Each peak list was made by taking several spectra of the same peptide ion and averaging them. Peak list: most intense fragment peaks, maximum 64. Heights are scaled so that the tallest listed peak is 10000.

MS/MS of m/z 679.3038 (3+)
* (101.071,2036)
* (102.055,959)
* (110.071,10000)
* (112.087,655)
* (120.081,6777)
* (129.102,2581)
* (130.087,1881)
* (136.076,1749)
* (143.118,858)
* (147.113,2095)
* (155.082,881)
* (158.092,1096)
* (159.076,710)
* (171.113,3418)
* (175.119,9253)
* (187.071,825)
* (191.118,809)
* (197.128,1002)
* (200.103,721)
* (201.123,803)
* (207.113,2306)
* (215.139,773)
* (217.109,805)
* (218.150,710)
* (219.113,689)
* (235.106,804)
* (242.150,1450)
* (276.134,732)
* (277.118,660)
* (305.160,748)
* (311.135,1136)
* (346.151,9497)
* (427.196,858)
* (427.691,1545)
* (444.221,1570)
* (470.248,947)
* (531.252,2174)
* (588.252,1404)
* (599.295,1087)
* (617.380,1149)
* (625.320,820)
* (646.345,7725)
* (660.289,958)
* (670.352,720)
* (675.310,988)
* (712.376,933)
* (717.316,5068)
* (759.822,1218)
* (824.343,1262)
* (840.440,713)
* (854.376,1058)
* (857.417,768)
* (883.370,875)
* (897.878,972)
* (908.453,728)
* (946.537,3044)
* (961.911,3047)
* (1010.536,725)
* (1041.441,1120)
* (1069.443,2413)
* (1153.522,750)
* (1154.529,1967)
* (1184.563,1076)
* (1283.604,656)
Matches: {"IGAFEIDDGELHGESPGDR with a sodium ion in place of a proton (+21.982 Da); the site is not settled": 0.99}
Fragment matches:
  175.119 y1
  444.221 y4
  531.252 y5
  660.289 y6
  717.316 y7
  854.376 y8
  427.691 y8(2+)
  1153.522 y11
  759.822 y14(2+)
  824.343 y15(2+)
  897.878 y16(2+)
  961.911 y18(2+)
  171.113 b2
  242.150 b3
  883.370 b8
  1069.443 b10
  158.092 y1-NH3
  427.196 y4-NH3
  143.118 a2
  1041.441 a10
  155.082 int. PG
  159.076 int. GE-CO
  187.071 int. GE
  191.118 int. AF-CO
  219.113 int. AF
  276.134 int. GAF
  277.118 int. FE
  102.055 E immonium
  110.071 H immonium
  112.087 R-NH3 immonium
  120.081 F immonium

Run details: Sample from Escherichia coli. Spectra were acquired by HCD fragmentation.